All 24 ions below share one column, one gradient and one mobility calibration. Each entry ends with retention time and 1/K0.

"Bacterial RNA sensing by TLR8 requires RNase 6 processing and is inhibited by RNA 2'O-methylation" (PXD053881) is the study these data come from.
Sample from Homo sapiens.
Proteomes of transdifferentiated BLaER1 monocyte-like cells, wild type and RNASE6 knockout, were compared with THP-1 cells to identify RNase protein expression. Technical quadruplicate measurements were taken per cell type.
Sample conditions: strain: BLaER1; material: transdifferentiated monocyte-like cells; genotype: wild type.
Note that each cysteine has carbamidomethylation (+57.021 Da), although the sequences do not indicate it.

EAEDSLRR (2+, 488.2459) RT 6.1 min; 1/K0 = 0.815
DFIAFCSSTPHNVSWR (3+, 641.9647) RT 67.3 min; 1/K0 = 0.887
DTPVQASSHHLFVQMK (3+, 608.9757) RT 38.9 min; 1/K0 = 0.871
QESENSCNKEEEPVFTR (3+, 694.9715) RT 18.0 min; 1/K0 = 0.866
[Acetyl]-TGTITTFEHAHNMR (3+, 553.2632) RT 31.3 min; 1/K0 = 0.824
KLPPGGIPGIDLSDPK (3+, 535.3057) RT 60.7 min; 1/K0 = 0.773
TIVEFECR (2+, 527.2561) RT 34.7 min; 1/K0 = 0.853
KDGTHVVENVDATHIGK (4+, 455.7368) RT 15.8 min; 1/K0 = 0.781
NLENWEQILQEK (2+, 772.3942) RT 76.8 min; 1/K0 = 1.006
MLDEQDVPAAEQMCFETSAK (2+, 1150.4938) RT 65.4 min; 1/K0 = 1.245
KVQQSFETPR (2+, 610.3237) RT 10.2 min; 1/K0 = 0.944
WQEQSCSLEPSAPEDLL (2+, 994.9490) RT 80.4 min; 1/K0 = 1.128
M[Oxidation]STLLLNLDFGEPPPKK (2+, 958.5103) RT 83.2 min; 1/K0 = 1.149
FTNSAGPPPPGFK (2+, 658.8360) RT 31.4 min; 1/K0 = 0.929
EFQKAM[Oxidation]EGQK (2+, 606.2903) RT 22.0 min; 1/K0 = 0.879
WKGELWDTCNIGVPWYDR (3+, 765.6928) RT 79.9 min; 1/K0 = 0.894
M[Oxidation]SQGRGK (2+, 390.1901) RT 2.9 min; 1/K0 = 0.741
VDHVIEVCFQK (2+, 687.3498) RT 39.8 min; 1/K0 = 0.971
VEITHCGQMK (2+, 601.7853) RT 9.2 min; 1/K0 = 0.919
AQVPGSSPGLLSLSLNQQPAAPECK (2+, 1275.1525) RT 72.5 min; 1/K0 = 1.302
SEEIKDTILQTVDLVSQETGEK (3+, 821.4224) RT 86.1 min; 1/K0 = 0.930
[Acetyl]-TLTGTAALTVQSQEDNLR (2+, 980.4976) RT 63.4 min; 1/K0 = 1.261
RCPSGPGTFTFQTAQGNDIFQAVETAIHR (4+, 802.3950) RT 85.4 min; 1/K0 = 0.963
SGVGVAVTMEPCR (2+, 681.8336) RT 39.9 min; 1/K0 = 0.963